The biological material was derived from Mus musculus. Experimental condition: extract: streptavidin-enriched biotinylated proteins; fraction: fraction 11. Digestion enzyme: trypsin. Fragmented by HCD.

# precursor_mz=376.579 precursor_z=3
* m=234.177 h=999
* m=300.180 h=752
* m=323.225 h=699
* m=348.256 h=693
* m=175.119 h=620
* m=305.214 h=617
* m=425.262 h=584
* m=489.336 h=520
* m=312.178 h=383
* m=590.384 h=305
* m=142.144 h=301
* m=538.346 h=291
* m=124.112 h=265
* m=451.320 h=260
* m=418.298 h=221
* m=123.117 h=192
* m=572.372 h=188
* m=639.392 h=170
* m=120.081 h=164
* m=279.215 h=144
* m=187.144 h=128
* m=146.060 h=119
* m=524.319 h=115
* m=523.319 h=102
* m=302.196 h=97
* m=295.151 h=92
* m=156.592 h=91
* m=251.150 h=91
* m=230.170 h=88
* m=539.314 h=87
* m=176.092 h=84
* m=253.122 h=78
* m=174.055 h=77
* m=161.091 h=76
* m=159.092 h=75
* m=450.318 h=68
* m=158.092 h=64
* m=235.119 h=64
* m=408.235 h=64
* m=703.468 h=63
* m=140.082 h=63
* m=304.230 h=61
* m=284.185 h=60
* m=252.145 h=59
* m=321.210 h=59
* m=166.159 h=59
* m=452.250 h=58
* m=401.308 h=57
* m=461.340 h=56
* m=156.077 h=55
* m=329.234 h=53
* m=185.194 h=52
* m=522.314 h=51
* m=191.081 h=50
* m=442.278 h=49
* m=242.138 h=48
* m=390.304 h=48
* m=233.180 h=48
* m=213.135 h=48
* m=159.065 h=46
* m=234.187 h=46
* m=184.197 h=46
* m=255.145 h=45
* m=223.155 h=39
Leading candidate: [+304.2071]-ALTLLHR
Match probability: 0.95
Other contenders: none in contention
Modified residues: a TMTpro tag on the N-terminus
Cleavages seen: 5 of 6
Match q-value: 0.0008
Species: Mus musculus
Stretches of unproven order: A1-L2
Annotated peaks:
a1	348.256
y1	175.119
whole tag	305.214
y3	425.262
b2	489.336
y2	312.178
b3	590.384
y4	538.346
b3-H2O	572.372
y5	639.392
y2-NH3	295.151
y2^2	156.592
y1-NH3	158.092
y3-NH3	408.235
b4	703.468
a2	461.340
y3^2	213.135